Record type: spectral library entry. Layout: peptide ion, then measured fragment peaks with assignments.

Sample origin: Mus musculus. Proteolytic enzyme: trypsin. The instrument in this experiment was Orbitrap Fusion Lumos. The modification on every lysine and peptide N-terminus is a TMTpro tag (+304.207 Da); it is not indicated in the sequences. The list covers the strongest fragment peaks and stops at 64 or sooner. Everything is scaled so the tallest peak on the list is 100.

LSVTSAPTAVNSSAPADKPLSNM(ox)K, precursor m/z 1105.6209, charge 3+
175.119 6
181.097 12
230.170 29
233.180 5
252.134 10 internal APT-H2O
270.145 9 internal APT
305.214 36 cleaved tag
348.257 8
376.251 9
378.732 5
388.288 21
390.303 12 a1
418.298 48 b1
423.255 8
451.320 23 y1
505.331 37 b2
534.356 7 y2-CH4SO
557.826 8
576.403 9 a3
586.386 9 b3-H2O
604.399 36 b3
648.396 9 y3-CH4SO
687.436 5 b4-H2O
705.447 24 b4
712.397 5 y3
716.425 13 internal PADK
735.432 16 y4-CH4SO
774.468 23 b5-H2O
790.451 6
792.478 42 b5
799.428 7 y4
835.520 11 a6
845.505 32 b6-H2O
862.996 14 y10²⁺
863.513 84 b6
945.568 40 y6-CH4SO
969.417 5
1009.567 26 y6
1013.596 5
1061.616 11 b8
1114.646 5 b9-H2O
1127.636 6
1132.652 18 b9
1153.631 5
1222.755 7
1231.721 14 b10
1287.751 6
1345.756 8 b11
1377.870 25 y7-CH4SO
1441.868 23 y7
1443.769 6
1501.833 5
1503.866 5
1519.834 5 b13
1549.388 7
1568.863 5
1570.862 6
1573.848 6 b14-NH3
1660.984 29 y10-CH4SO
1724.979 8 y10
2146.109 9
2210.156 100
2388.340 5 y18-CH4SO
3250.842 7
Probability: 0.99

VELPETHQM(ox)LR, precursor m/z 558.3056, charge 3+
110.071 18 Imm-H
158.092 2 y1-NH3
175.118 12 y1
195.087 2
199.107 7 internal PE-CO
227.102 10 internal PE
230.170 6
239.113 6 internal TH
266.124 2 internal HQ
271.175 2 y2-NH3
288.202 4 y2
305.214 7 cleaved tag
310.139 3 internal PET-H2O
328.150 3 internal PET
358.758 3
371.240 9 y3-CH4SO
376.287 7 a1
394.250 4
394.751 38
404.282 34 b1
435.237 5 y3
451.319 3
478.814 5
499.298 29 y4-CH4SO
501.818 2
505.330 7 a2
533.325 100 b2
550.324 17
552.301 2 p-H2O³⁺
563.297 17 y4
618.414 11 a3
631.371 2
636.357 30 y5-CH4SO
645.407 2
645.441 3
646.409 70 b3
700.355 23 y5
737.405 30 y6-CH4SO
756.921 2
759.484 2
771.468 5
788.495 3
801.403 17 y6
844.510 3 a5
848.435 5
866.447 15 y7-CH4SO
872.504 14 b5
927.480 3
930.446 7 y7
942.519 2
945.490 5
955.537 7 b6-H2O
963.500 52 y8-CH4SO
973.552 8 b6
1009.484 3 y8-H2O
1027.498 26 y8
1076.584 6 y9-CH4SO
1115.597 5
1140.585 2 y9
1205.626 8 y10-CH4SO
1269.630 2 y10
1452.835 2
1590.890 3
1608.908 11
Probability: 0.99